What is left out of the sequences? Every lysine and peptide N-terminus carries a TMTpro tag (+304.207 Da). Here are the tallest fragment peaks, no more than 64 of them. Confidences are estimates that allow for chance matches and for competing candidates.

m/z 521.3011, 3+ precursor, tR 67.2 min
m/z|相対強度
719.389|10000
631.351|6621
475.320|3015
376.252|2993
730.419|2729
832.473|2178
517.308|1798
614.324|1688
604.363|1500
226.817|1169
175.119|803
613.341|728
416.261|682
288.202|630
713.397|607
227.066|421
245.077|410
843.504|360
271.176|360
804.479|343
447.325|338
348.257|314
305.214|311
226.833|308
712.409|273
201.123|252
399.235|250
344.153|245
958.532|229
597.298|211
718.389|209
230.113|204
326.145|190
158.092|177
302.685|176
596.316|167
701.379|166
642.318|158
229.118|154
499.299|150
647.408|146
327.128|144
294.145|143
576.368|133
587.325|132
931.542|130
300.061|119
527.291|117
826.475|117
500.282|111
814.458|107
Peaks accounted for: 158.092 is y1-NH3, 175.119 is y1, 201.123 is int(VE-CO), 227.066 is int(ED-H2O), 229.118 is int(VE), 230.113 is int(TQ), 245.077 is int(ED), 271.176 is y2-NH3, 288.202 is y2, 305.214 is intact tag, 348.257 is a1, 376.252 is b1, 399.235 is y3-NH3, 416.261 is y3, 447.325 is a2, 475.320 is b2, 499.299 is y4-H2O, 500.282 is y4-NH3, 517.308 is y4, 576.368 is a3, 604.363 is b3, 613.341 is y5-H2O, 614.324 is y5-NH3, 631.351 is y5, 701.379 is b4-H2O, 712.409 is y6-H2O, 713.397 is y6-NH3, 719.389 is b4, 730.419 is y6, 804.479 is a5, 814.458 is b5-H2O, 826.475 is y7-NH3, 832.473 is b5, 843.504 is y7, 931.542 is b6, 958.532 is y8
Rank 1: AVEDLVNTQIR
Confidence: 0.99
Modified residues: only the fixed ones; Calculated monoisotopic mass: 1560.8796 Da; Share of listed intensity explained: 92%; Bond coverage: 10 of 10; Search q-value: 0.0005; Stretches of unproven order: none

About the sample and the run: The sample was digested using trypsin. The instrument in this experiment was Orbitrap Fusion Lumos.